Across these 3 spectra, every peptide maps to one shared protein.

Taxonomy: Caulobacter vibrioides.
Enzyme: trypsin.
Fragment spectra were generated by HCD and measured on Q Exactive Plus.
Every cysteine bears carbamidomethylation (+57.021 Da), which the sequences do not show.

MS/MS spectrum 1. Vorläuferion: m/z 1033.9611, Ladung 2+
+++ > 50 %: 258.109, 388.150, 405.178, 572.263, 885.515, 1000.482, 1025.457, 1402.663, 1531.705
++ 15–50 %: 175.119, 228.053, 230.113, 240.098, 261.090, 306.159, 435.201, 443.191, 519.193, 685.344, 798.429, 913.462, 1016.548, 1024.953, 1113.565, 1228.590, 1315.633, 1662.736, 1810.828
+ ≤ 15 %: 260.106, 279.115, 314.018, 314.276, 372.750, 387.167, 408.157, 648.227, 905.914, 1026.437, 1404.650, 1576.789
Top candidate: QEFMESSDLSDIIHEMR
Probability correct: 0.99
Peak assignments:
  1402.663 y12
  572.263 y4
  1000.482 y8
  1025.457 p-NH3++
  388.150 b3-NH3
  258.109 b2
  1531.705 y13
  405.178 b3
  1315.633 y11
  1113.565 y9
  1024.953 p-H2O++
  798.429 y6
  1228.590 y10
  230.113 a2
  435.201 y3
  306.159 y2
  685.344 y5
  240.098 b2-H2O
  1662.736 y14
  519.193 b4-NH3
  175.119 y1
  261.090 internal ME
  913.462 y7
  279.115 internal FM
  387.167 b3-H2O
  408.157 internal EFM
  648.227 b5-NH3

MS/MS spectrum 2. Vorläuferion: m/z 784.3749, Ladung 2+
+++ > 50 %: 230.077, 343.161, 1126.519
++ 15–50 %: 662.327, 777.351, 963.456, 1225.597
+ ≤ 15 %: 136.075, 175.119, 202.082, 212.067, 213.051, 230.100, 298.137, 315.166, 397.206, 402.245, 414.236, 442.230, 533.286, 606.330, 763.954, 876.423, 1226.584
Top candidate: DNLVYSVDEMVQR
Probability correct: 0.99
Peak assignments:
  230.077 b2
  1126.519 y9
  343.161 b3
  963.456 y8
  1225.597 y10
  777.351 y6
  662.327 y5
  315.166 a3
  442.230 b4
  175.119 y1
  533.286 y4
  876.423 y7
  202.082 a2
  213.051 b2-NH3
  136.075 imm(Y)
  212.067 b2-H2O
  402.245 y3
  414.236 a4

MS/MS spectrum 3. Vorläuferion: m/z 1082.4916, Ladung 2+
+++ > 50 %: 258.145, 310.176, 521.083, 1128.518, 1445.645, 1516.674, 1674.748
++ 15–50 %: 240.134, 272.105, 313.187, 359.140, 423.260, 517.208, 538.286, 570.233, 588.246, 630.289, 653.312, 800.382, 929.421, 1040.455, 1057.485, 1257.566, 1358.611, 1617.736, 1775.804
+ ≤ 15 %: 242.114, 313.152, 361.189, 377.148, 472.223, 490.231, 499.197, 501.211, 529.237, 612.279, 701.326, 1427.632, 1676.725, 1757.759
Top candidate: LSGMTGTASTEAQEFDDIYK
Probability correct: 0.99
Peak assignments:
  1445.645 y12
  1516.674 y13
  310.176 y2
  1674.748 y15
  1128.518 y9
  258.145 b3
  240.134 b3-H2O
  1358.611 y11
  929.421 y7
  538.286 y4
  1775.804 y16
  1257.566 y10
  800.382 y6
  1617.736 y14
  653.312 y5
  423.260 y3
  1057.485 y8
  630.289 b7-H2O
  1040.455 y8-NH3
  701.326 b8-H2O
  377.148 internal SGMT
  472.223 b5-H2O
  529.237 b6-H2O
  1427.632 y12-H2O
  490.231 b5

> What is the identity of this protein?
Protein translocase subunit SecA (secA, B8H392).

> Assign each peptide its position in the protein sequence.
DNLVYSVDEMVQR (188-200), LSGMTGTASTEAQEFDDIYK (377-396), QEFMESSDLSDIIHEMR (676-692).

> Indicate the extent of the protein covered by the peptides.
The coverage comes to 50 of 923 residues, or 5%.